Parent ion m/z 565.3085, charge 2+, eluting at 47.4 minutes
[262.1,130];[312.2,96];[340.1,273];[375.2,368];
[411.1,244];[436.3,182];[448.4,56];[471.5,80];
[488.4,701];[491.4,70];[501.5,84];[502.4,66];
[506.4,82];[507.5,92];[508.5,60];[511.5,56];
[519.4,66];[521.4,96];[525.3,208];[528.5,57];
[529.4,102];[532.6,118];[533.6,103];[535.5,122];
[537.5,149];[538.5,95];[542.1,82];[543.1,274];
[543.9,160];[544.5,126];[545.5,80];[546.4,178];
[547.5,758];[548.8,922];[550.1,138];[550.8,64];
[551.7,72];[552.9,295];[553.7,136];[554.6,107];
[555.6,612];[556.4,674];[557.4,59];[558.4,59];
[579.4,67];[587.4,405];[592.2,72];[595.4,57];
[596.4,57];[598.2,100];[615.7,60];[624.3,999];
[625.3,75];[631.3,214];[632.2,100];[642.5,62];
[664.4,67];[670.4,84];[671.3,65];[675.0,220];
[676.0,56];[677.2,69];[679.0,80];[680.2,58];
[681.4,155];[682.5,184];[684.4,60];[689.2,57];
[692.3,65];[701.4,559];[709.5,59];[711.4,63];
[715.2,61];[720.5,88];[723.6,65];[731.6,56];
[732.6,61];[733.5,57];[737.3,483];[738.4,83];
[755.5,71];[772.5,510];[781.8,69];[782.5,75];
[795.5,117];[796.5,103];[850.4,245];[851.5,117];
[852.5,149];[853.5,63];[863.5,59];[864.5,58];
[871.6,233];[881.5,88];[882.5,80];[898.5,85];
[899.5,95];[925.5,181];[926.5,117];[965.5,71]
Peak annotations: y2 +DK 262.1, y3 +L 375.2, y4 +I 488.4, y5 +V 587.4, y6 +N 701.4, y7 +A 772.5, y8 +V 871.6, y8++ 436.3, y6-NH3 684.4, b3-H2O 340.1, b4-H2O 411.1, b5-H2O 525.3, b6-H2O 624.3, b7-H2O 737.3, b9-H2O 965.5, prec-H2O++ 556.4
Peptide: EEVANVILDK
Confidence: very high
Modified residues: none; Chemical formula: C49H84N12O18; Measured neutral mass: 1128.602 Da; Stretches of unproven order: D9-K10

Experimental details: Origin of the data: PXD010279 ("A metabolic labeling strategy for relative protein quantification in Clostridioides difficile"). The specimen is from Clostridioides difficile 630. Cytosolic protein from sonicated cells, 14N sample mixed 1:1 with 15N heavy standard, SDS-PAGE with 10 gel slices, in-gel trypsin digestion, iRT peptides; nanoLC C18 80 min gradient, LTQ Orbitrap Velos Pro, top-20 DDA. Sample details: strain: 630Δerm; material: cells; extract: cytosolic protein fraction; medium: brain heart infusion (BHI) complex medium; time: late exponential phase; internal standard: 15N-labelled cells grown on 15N-CDCM. The enzyme used for digestion was trypsin. MS/MS on LTQ Orbitrap Velos, fragmentation by CID. Fragments were measured at unit resolution, so match them within 0.5 m/z.